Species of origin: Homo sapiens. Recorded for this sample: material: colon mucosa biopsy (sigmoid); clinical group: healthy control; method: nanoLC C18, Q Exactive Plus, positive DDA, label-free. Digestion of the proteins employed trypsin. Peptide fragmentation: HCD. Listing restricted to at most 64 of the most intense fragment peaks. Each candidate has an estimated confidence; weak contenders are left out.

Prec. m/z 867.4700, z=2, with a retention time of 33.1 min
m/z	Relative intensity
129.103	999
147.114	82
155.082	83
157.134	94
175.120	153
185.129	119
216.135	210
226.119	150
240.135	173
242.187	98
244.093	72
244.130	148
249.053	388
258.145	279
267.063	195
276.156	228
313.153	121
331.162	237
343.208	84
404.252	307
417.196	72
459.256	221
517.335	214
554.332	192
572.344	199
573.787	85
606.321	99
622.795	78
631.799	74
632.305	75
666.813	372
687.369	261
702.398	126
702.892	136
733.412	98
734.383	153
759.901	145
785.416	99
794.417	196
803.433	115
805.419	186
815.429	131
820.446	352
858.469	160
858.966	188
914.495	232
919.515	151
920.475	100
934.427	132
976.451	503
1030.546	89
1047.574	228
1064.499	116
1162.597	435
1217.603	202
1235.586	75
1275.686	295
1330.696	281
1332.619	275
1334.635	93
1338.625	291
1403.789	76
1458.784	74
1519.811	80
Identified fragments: 147.114 y1 +K; 276.156 y2 +E; 404.252 y3 +K; 517.335 y4 +I; 733.412 y6 +SE; 820.446 y7 +S; 919.515 y8 +V; 1047.574 y9 +Q; 1162.597 y10 +D; 1275.686 y11 +L; 1403.789 y12 +K; 702.398 y12 2+; 759.901 y13 2+ +D; 216.135 b2 +SK; 331.162 b3 +D; 459.256 b4 +K; 572.344 b5 +L; 687.369 b6 +D; 815.429 b7 +Q; 914.495 b8 +V; 1217.603 b11 +SSE; 1330.696 b12 +I; 1458.784 b13 +K; 794.417 b14 2+ +E; 129.103 y1-H2O; 258.145 y2-H2O; 1030.546 y9-NH3; 313.153 b3-H2O; 554.332 b5-H2O; 785.416 b14-H2O 2+; 858.469 parent-H2O 2+; 858.966 parent-NH3 2+; 242.187 int KL; 244.093 int DQ; 244.130 int KD; 417.196 int SSEI
Sequence: SKDKLDQVSSEIKEK 99%
Mods: none
Elemental formula: C73H128N20O28
Explained intensity: 63%
Species: Homo sapiens